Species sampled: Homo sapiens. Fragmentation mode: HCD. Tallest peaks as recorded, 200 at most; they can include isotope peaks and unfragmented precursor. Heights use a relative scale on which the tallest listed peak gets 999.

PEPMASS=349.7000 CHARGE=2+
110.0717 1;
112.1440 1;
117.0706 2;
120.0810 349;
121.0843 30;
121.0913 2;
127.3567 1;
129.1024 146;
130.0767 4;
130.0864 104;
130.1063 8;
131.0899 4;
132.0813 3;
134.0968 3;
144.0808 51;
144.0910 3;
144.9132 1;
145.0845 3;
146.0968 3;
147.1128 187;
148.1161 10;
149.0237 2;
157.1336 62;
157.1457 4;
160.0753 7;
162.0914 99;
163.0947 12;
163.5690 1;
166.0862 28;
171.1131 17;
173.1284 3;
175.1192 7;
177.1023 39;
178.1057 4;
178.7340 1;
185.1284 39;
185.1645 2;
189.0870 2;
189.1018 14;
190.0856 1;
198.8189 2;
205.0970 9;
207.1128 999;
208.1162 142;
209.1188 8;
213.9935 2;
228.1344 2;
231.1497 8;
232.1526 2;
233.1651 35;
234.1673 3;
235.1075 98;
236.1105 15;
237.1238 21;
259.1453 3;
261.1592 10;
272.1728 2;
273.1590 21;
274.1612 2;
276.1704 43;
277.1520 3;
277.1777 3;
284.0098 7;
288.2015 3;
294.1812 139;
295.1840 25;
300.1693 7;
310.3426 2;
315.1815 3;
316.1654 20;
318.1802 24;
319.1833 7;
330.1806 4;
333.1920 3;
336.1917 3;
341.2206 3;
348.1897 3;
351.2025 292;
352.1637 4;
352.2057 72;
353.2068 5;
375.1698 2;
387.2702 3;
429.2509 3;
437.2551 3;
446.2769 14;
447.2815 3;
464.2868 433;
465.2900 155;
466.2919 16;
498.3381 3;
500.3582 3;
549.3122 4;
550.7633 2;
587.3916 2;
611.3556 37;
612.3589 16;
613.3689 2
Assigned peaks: imm F at 120.0810, imm F 13C at 121.0843, y1-H2O at 129.1024, y1-NH3 at 130.0864, y1-H2O 13C at 130.1063, y1-NH3 13C at 131.0899, y1 at 147.1128, y1 13C at 148.1161, internal-IG at 171.1131, internal-GF-CO at 177.1023, internal-GF-CO 13C at 178.1057, internal-GF at 205.0970, a2 at 207.1128, a2 13C at 208.1162, a2 13C2 at 209.1188, internal-FI-CO at 233.1651, internal-FI-CO 13C at 234.1673, b2 at 235.1075, b2 13C at 236.1105, internal-FI at 261.1592, y2-H2O at 276.1704, y2-NH3 at 277.1520, y2 at 294.1812, y2 13C at 295.1840, internal-FIG at 318.1802, internal-FIG 13C at 319.1833, b3-H2O at 330.1806, y3-H2O at 333.1920, y4-H2O at 446.2769, y4-H2O 13C at 447.2815, y4 at 464.2868, y4 13C at 465.2900, y4 13C2 at 466.2919, y5 at 611.3556, y5 13C at 612.3589
Peptide matches:
1) SFIGFK (0.90)
Mods: none; Precursor error: +7.9 ppm; Bonds covered: 4 of 5; Neutral mass: 697.385 Da